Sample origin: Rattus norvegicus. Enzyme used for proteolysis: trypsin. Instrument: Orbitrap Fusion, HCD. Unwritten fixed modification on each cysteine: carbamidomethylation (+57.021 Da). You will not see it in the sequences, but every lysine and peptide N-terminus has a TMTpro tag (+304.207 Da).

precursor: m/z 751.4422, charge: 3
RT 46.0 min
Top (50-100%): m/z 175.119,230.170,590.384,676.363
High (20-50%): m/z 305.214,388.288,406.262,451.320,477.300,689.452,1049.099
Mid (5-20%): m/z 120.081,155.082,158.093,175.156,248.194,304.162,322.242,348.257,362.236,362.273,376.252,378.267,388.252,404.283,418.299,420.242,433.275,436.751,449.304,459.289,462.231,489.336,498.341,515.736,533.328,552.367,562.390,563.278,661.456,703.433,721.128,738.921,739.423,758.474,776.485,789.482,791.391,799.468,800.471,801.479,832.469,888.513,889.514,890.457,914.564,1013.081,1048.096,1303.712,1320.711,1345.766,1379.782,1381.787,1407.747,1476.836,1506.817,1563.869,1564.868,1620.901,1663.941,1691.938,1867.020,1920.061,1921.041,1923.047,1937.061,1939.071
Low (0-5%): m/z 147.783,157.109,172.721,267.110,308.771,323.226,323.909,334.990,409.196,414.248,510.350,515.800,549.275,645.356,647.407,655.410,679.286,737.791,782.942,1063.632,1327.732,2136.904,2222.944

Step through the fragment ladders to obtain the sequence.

The neutral mass of the precursor (m/z 751.4422, 3+) is 2251.305 Da.

Start at 19.018 (water plus a proton) and follow the y series from the C-terminus:
y1 175.119: +156.101 = R
y2 304.162: +129.043 = E
y4 462.231: +158.069 = a mass that would fit A + S, or G + T
y5 563.278: +101.047 = T
y6 676.363: +113.085 = L/I
y7 791.391: +115.028 = D
y8 890.457: +99.066 = V
y10 1379.782: +489.325 = a mass that would fit G + K(+304.21)
y11 1476.836: +97.054 = P
y12 1563.869: +87.033 = S
Subtract the last y ion from the whole peptide (MH+): 688.44 = a stretch of undetermined residues

The b ladder begins at 1.007 (a proton) and is read from the N-terminus:
b1 406.262: +405.255 = T with the terminal +304.21
b2 477.300: +71.038 = A
b3 590.384: +113.084 = L/I
b4 689.452: +99.068 = V
b5 776.485: +87.033 = S

From these steps alone: TALVSP<gap 489.325>VDLT<gap 158.069>ER. Each L may be isoleucine.

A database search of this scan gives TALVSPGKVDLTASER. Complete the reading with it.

489.325 = GK[TMTpro] (calculated 489.324)
158.069 = AS (calculated 158.069)
Peptide mass: 2251.303 Da (calculated).

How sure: 0.99
Peak annotations:
155.08	internal-PG
157.11	y(1)-18
158.09	y(1)-17
175.12	y(1)
304.16	y(2)
305.21	cleaved tag
378.27	a(1)
406.26	b(1)
449.30	a(2)
459.29	b(2)-18
462.23	y(4)
477.30	b(2)
562.39	a(3)
563.28	y(5)
590.38	b(3)
647.41	internal-KVD
661.46	a(4)
676.36	y(6)
689.45	b(4)
738.92	y(11)^2+
758.47	b(5)-18
776.49	b(5)
791.39	y(7)
801.48	internal-PGKVD
888.51	y(14)^2+
890.46	y(8)
914.56	internal-PGKVDL
1379.78	y(10)
1476.84	y(11)
1563.87	y(12)
1564.87	y(12) iso1